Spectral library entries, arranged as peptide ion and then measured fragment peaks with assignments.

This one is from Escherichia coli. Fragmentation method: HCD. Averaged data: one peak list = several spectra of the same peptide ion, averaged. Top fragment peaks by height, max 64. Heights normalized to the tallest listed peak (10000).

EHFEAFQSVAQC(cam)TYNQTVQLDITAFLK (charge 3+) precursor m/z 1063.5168
1491.808 / 4160 y13 iso1
1490.818 / 3613 y13
1275.613 / 2300
1248.721 / 6792 y11
1147.681 / 7402 y10
1146.521 / 5161 b10
1075.485 / 4385 b9
1057.472 / 6489
1048.602 / 10000 y9
1031.575 / 2053 y9-NH3
977.429 / 3159 b8 iso1
976.412 / 4158 b8
958.415 / 3052 b8-H2O
920.538 / 5342 y8
889.383 / 4766 b7
807.463 / 4124 y7
761.322 / 3198 b6
614.255 / 4958 b5
579.349 / 5117 y5
543.218 / 2847 b4
478.303 / 4087 y4
407.265 / 2595 y3
267.109 / 4731 b2
136.076 / 3760 Y immonium
120.081 / 2781 F immonium
Posterior probability: 95%